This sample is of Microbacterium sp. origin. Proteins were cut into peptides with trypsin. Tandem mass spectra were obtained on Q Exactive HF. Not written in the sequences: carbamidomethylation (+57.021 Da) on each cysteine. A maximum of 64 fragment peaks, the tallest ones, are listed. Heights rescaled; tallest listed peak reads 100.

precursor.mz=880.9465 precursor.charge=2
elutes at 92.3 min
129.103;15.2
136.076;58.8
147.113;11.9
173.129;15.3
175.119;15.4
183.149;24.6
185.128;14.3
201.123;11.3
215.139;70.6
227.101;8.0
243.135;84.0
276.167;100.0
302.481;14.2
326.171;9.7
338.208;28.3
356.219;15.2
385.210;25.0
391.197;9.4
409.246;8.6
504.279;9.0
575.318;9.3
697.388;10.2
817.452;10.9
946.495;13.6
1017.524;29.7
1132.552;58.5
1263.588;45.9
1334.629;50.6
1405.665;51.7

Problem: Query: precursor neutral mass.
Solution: 1759.878 Da; that is (m/z − 1.00728) times 2.

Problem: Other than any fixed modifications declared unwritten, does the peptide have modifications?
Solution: None.

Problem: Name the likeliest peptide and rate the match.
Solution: ELIAAMDAEELALDTR (90%)

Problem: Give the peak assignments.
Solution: y2 (276.167), b2 (243.135), a2 (215.139), y10 (1132.552), y13 (1405.665), y12 (1334.629), y11 (1263.588), y9 (1017.524), b3-H2O (338.208), y1 (175.119), b3 (356.219), internal IA (185.128), y8 (946.495), y3 (391.197), y5 (575.318), y4 (504.279), b4-H2O (409.246)